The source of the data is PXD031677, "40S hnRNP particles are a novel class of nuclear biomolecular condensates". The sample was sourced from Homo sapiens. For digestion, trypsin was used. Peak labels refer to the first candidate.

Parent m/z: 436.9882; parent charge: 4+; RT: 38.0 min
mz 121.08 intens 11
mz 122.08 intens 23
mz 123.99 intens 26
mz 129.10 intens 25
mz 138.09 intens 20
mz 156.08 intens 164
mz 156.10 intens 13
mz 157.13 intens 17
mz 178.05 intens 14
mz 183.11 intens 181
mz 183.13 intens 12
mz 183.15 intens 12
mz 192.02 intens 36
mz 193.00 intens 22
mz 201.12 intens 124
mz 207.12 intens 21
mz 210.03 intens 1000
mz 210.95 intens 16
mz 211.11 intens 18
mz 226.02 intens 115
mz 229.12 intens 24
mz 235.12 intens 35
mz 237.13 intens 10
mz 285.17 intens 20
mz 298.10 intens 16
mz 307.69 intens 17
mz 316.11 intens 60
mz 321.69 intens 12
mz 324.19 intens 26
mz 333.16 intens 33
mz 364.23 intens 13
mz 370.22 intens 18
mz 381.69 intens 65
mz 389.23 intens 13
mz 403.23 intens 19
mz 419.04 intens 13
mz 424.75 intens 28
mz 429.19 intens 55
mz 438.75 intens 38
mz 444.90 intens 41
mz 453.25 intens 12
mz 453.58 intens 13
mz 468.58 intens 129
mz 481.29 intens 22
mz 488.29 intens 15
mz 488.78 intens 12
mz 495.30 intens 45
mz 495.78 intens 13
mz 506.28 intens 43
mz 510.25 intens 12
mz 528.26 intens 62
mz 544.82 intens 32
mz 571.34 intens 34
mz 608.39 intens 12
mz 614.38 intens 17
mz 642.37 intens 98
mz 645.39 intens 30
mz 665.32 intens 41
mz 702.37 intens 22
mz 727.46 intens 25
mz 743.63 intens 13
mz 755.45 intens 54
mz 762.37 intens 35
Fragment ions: 156.08 is y1; 201.12 is a2; 211.11 is b2-18; 229.12 is b2; 285.17 is internal-AGR; 298.10 is y2-18; 316.11 is y2; 324.19 is b3-18; 333.16 is y5^2; 381.69 is y6^2; 429.19 is y3; 444.90 is y11^3; 468.58 is y12^3; 506.28 is y13^3; 510.25 is y4-18; 528.26 is y4; 665.32 is y5; 702.37 is y12^2; 762.37 is y6
Top candidate: EVLAGRPLFPHVLC(+57.02)H
Certainty: 0.99
Alternative assignments: nothing close
Modifications: carbamidomethylation on C14
Chemical formula: C80H125N23O19S
Monoisotopic mass: 1743.9243 Da
Error: -0.3 ppm
Species: Homo sapiens
Neutral mass: 1743.924 Da
Order not shown by the fragments: E1-V2, G5-F9